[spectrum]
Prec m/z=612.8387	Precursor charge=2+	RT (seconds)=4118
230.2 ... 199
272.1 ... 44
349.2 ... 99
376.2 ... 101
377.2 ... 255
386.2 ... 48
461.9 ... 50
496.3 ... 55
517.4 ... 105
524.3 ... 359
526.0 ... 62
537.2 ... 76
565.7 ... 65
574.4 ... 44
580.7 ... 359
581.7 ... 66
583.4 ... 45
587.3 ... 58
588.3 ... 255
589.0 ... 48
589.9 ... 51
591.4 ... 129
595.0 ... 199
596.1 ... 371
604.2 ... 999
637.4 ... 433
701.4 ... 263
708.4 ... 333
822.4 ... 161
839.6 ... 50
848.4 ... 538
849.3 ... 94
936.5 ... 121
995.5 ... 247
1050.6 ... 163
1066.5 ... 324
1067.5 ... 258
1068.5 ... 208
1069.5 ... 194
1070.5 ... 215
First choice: [+229.1629]-FFLANNNR
Confidence: firm
Could also be: none found
Modified residues: a TMT 6/10/11-plex tag on the N-terminus; Formula: C53[13C]4H86N15[15N]O14; Calculated mass: 1223.6614 Da; Explained intensity: 56%; Backbone bonds with an ion: 7 of 7; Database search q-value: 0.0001; Protein match: Mitochondrial ribosome-associated GTPase 2 (MTG2, Q9H4K7); Protein's organism: Homo sapiens; Precursor neutral mass: 1223.663 Da
Peak annotations: y4 at 517.4, y5 at 588.3, y6 at 701.4, y7 at 848.4, b1 at 377.2, b2 at 524.3, b3 at 637.4, b4 at 708.4, b5 at 822.4, b6 at 936.5, b7 at 1050.6, y2-NH3 at 272.1, y3-NH3 at 386.2, a1 at 349.2, a2 at 496.3, p-H2O^2 at 604.2, y7 isotope at 849.3

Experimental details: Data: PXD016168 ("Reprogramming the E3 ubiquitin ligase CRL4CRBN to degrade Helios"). Biological source: Homo sapiens. For digestion, trypsin was used. Fragmentation: CID; instrument: Orbitrap Fusion Lumos. Fragment tolerance: 0.5 m/z.